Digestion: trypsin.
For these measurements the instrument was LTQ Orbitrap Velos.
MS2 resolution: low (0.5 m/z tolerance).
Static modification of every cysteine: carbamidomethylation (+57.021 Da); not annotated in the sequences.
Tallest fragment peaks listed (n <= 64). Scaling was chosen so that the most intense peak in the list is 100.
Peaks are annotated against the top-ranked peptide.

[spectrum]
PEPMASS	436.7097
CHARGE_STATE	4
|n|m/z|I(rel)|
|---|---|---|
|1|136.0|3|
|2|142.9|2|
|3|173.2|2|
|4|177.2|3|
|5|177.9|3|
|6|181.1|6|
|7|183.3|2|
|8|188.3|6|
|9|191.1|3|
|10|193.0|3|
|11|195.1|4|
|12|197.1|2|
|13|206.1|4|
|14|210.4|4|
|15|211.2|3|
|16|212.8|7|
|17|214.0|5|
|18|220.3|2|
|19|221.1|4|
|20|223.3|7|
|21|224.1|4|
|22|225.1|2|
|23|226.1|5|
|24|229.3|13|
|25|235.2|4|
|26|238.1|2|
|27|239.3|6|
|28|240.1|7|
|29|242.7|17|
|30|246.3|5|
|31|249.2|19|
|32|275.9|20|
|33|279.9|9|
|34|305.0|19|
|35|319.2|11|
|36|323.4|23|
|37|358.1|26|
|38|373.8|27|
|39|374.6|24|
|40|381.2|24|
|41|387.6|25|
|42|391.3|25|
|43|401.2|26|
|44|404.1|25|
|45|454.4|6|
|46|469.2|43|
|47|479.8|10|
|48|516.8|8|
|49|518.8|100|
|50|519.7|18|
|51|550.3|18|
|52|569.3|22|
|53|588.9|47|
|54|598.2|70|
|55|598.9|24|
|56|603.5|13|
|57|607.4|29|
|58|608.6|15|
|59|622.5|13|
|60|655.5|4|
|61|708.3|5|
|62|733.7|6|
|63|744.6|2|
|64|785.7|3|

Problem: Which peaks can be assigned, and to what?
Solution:
| m/z | ion |
|---|---|
| 518.8 | b8^2 |
| 598.2 | b10^2 |
| 588.9 | b10-18^2 |
| 469.2 | b7^2 |
| 607.4 | y5 |
| 404.1 | y7^2 |
| 569.3 | b9^2 |
| 275.9 | y4^2 |
| 550.3 | y4 |
| 608.6 | y5 13C |
| 319.2 | b5^2 |
| 239.3 | b2 |
| 708.3 | y6 |
| 221.1 | b2-18 |

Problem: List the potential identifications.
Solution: THNFHWNVTGPMFR
ID confidence: firm, 99%

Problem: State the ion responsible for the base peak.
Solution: Peak at m/z 518.8, assigned b8^2: the first 8 residues (THNFHWNV), charge 2+.

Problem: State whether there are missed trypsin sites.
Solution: There are none.

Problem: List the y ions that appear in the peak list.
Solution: y4, y5, y6 and y7.